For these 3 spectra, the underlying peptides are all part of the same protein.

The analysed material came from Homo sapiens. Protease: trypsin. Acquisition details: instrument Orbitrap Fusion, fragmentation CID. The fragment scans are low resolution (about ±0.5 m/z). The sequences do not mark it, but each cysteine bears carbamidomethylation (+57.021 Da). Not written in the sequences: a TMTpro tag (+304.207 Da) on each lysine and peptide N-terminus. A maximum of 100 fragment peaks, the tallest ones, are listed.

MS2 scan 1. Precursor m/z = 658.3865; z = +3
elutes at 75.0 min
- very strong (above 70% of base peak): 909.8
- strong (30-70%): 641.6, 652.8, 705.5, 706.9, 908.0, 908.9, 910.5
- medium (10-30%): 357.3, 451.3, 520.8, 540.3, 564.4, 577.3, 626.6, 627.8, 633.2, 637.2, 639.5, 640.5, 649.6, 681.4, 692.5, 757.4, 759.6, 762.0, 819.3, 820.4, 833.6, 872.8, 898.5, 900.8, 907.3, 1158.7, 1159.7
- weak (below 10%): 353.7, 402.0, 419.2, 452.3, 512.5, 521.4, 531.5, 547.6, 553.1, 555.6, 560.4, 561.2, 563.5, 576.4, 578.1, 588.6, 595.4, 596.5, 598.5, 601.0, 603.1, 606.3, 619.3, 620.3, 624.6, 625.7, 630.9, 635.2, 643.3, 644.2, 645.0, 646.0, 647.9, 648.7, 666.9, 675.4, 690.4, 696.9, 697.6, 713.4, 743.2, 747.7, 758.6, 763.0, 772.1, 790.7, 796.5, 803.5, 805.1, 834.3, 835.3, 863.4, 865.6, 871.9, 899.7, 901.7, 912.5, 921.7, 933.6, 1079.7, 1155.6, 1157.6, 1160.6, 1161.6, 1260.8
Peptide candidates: {"RHDAQQLQQLK": "almost certain, 99%"}
Labelled peaks: b3 2+ 357.3 | y1 451.3 | y1 iso1 452.3 | b6 2+ 520.8 | y6 2+ 531.5 | y2 564.4 | b7 2+ 577.3 | y7 2+ 595.4 | y8 2+ 630.9 | b8 2+ 641.6 | y3-NH3 675.4 | y3 692.5 | b9 2+ 705.5 | b3 713.4 | y10 2+ 757.4 | b10 2+ 762.0 | y4 820.4 | b5 912.5 | y5 933.6 | y8 1260.8

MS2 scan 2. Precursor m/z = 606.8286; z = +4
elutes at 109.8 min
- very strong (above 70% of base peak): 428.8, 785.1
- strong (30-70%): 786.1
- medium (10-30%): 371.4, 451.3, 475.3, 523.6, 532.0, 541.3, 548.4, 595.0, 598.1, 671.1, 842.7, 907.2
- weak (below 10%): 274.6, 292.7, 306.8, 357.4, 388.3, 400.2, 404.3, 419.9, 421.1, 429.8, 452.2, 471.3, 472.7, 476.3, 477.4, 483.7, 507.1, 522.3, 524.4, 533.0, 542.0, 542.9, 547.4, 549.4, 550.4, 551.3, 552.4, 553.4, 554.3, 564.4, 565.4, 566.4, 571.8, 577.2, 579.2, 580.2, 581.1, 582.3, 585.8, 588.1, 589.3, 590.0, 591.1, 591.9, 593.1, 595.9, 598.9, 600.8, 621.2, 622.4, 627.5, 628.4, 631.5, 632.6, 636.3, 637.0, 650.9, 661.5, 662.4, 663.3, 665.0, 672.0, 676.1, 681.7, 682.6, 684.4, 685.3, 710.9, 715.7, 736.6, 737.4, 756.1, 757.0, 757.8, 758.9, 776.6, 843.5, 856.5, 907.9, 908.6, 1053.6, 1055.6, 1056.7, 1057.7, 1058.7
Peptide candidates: {"VAHEDPMYDIIRDNK": "almost certain, 99%"}
Labelled peaks: b3 2+ 306.8 | b4 2+ 371.4 | b1 404.3 | b5 2+ 428.8 | y1 451.3 | y1 iso1 452.2 | b2 475.3 | b2 iso1 476.3 | y6 2+ 532.0 | y2-NH3 548.4 | y2-NH3 iso1 549.4 | y2 565.4 | y2 iso1 566.4 | y8 2+ 671.1 | y10 2+ 785.1 | y11 2+ 842.7 | b5 856.5 | y12 2+ 907.2

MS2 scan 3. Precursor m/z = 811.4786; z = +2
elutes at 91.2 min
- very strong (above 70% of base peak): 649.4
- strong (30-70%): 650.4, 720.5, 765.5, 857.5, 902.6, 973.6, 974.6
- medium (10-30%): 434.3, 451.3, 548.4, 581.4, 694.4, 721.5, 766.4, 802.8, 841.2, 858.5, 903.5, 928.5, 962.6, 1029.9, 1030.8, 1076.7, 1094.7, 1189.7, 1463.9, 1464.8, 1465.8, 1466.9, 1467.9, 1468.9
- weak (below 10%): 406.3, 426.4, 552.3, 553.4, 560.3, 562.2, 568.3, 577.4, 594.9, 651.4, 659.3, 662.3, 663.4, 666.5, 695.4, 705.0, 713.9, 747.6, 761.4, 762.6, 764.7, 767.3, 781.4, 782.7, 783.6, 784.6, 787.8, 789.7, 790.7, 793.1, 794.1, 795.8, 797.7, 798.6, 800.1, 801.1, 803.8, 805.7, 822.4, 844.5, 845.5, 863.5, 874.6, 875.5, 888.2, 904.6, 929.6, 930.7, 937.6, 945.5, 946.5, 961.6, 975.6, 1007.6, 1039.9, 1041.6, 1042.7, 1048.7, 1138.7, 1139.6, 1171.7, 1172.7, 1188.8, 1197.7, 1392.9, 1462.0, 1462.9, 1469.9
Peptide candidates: {"EFLAHAPTK": "almost certain, 99%"}
Labelled peaks: a1 406.3 | b1 434.3 | y1 451.3 | y2 552.3 | a2 553.4 | b2 581.4 | y8 2+ 594.9 | y3 649.4 | y3 iso1 650.4 | a3 666.5 | b3 694.4 | b3 iso1 695.4 | y4 720.5 | y4 iso1 721.5 | b4 765.5 | b4 iso1 766.4 | prec-H2O 2+ 802.8 | y5 857.5 | y5 iso1 858.5 | a5 874.6 | b5 902.6 | b5 iso1 903.5 | y6 928.5 | y6 iso1 929.6 | b6 973.6 | b6 iso1 974.6 | y7 1041.6 | y8 1188.8

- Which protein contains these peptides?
  Retinitis pigmentosa 9 protein (RP9, Q8TA86).

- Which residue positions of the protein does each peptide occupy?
  RHDAQQLQQLK (36-46), EFLAHAPTK (82-90), VAHEDPMYDIIRDNK (135-149).

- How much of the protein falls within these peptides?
  35 of 221 residues; coverage 16%.